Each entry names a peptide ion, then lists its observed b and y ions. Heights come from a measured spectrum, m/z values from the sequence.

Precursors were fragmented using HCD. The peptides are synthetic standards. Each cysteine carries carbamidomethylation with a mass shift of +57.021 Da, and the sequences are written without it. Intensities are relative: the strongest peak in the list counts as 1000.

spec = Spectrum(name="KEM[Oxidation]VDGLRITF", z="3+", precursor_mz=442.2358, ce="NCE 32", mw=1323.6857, m_z=np.array([166.086,203.094,258.145,267.134,405.180,473.245,504.249,536.319,580.311,619.276,649.403,676.297,706.425,821.452]), int=np.array([1000,40,90,160,250,490,110,230,90,50,90,40,500,170]), ion=["y1","b3²⁺","b2","y2","b3","b8²⁺","b4","y4","b10²⁺","b5","y5","b6","y6","y7"])

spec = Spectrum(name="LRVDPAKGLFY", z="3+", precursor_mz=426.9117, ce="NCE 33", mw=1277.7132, m_z=np.array([182.081,242.648,270.192,291.174,329.150,369.261,390.740,398.224,419.251,475.793,484.288,549.327,581.341,627.350,652.378,698.387,780.473,837.494]), int=np.array([660,20,80,30,60,30,30,20,170,120,1000,10,80,40,350,10,130,50]), ion=["y1","b4²⁺","b2","b5²⁺","y2","b3","b7²⁺","y7²⁺","b8²⁺","b9²⁺","b4","b10²⁺","b5","y5","b6","y6","b7","b8"])

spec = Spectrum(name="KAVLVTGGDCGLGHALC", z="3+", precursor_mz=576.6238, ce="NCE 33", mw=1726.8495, m_z=np.array([179.048,200.139,292.133,299.208,335.671,363.170,364.181,412.292,444.197,500.229,511.360,557.250,609.255,612.408,670.334,683.351,718.869,726.451,727.356,775.411,841.478,887.386,1001.508,1002.413,1058.530,1116.456,1171.614,1217.504,1228.635]), int=np.array([1000,30,70,160,20,30,20,310,60,70,460,300,10,110,100,190,150,70,290,40,200,70,10,20,80,40,20,20,60]), ion=["y1","b2","y2","b3","y6²⁺","y3","y7²⁺","b4","y8²⁺","y4","b5","y5","y12²⁺","b6","y6","b14²⁺","b15²⁺","b8","y7","b16²⁺","b9","y8","b10","y9","b11","y11","b12","y12","b13"])

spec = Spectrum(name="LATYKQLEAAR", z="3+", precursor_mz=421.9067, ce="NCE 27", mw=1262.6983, m_z=np.array([175.119,185.128,246.156,286.176,317.193,344.193,408.240,446.236,449.239,489.772,509.782,540.296,559.320,575.814,687.378,705.393,815.473,978.537]), int=np.array([70,270,50,30,230,20,400,290,10,280,20,1000,340,900,560,60,270,30]), ion=["y1","b2","y2","b3","y3","y6²⁺","y7²⁺","y4","b4","y8²⁺","b9²⁺","y9²⁺","y5","y10²⁺","y6","b6","y7","y8"])

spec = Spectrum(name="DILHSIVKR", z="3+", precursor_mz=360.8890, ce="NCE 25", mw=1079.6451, m_z=np.array([175.119,229.118,301.703,303.214,370.232,402.282,426.774,483.316,515.366,566.293,602.398,739.457]), int=np.array([100,90,30,50,540,90,1000,140,60,10,410,10]), ion=["y1","b2","y5²⁺","y2","y6²⁺","y3","y7²⁺","y8²⁺","y4","b5","y5","y6"])

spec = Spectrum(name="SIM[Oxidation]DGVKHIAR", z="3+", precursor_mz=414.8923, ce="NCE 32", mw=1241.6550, m_z=np.array([175.119,201.123,246.156,248.653,312.701,359.240,362.235,390.746,448.259,496.299,521.777,578.319,624.394,723.462,780.484,895.511]), int=np.array([290,200,250,250,160,410,40,560,320,1000,640,30,490,50,150,80]), ion=["y1","b2","y2","y4²⁺","y5²⁺","y3","y6²⁺","y7²⁺","y8²⁺","y4","y9²⁺","y10²⁺","y5","y6","y7","y8"])

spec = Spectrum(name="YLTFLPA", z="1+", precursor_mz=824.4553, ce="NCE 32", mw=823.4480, m_z=np.array([187.108,277.155,300.192,378.202,525.271,638.355]), int=np.array([1000,850,238,763,425,162]), ion=["y2","b2","y3","b3","b4","b5"])